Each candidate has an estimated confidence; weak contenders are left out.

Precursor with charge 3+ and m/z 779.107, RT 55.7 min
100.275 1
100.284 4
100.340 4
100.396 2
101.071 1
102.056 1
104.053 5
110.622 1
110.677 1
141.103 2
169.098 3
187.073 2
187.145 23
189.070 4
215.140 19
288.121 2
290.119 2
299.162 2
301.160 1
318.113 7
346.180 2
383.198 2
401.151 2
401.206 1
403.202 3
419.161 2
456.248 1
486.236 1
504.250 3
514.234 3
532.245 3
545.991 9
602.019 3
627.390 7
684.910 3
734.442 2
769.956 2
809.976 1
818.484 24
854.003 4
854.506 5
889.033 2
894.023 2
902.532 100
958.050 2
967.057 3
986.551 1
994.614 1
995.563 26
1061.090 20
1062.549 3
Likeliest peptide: TLMGEPAPAVDLEALVRALGVGR
How sure: strong, 90%
PTMs: none
Explained intensity: 87%
Backbone bonds with an ion: 10 of 22
Protein match: Indolepyruvate oxidoreductase subunit IorA (SAMN02745219_02830, A0A1M6KAT7)
Position in protein: 472-494
Measured neutral mass: 2334.299 Da
What each peak is:
- 902.532: y18++
- 995.563: y20++
- 818.484: y16++
- 187.145: a2
- 1061.090: y21++
- 215.140: b2
- 318.113: MGE internal
- 627.390: y12++
- 854.506: y17++ iso1
- 104.053: Imm-M
- 854.003: y17++
- 189.070: MG internal
- 504.250: a5
- 967.057: y19++
- 514.234: b5-H2O
- 403.202: b4
- 169.098: PA internal
- 532.245: b5
- 684.910: y13++
- 769.956: y15++
- 734.442: y14++
- 894.023: y18-NH3++
- 346.180: b3
- 958.050: y19-H2O++
- 187.073: GE internal
- 141.103: PA-CO internal
- 809.976: y16-NH3++
- 986.551: y20-H2O++
- 102.056: Imm-E
- 994.614: y10-NH3

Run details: Species of origin: Desulfofundulus sp. TPOSR. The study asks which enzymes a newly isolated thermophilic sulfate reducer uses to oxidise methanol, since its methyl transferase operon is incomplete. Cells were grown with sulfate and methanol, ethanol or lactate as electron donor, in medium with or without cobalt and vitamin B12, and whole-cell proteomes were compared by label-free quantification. Conditions of this sample: strain: TPOSR (DSM 110707); genome: GCF_011393055.1; material: cells; treatment: lactate (20 mM) as electron donor; time: mid-exponential phase. The protease used was trypsin. The measurements used Orbitrap Exploris 480 as the mass spectrometer and HCD for fragmentation.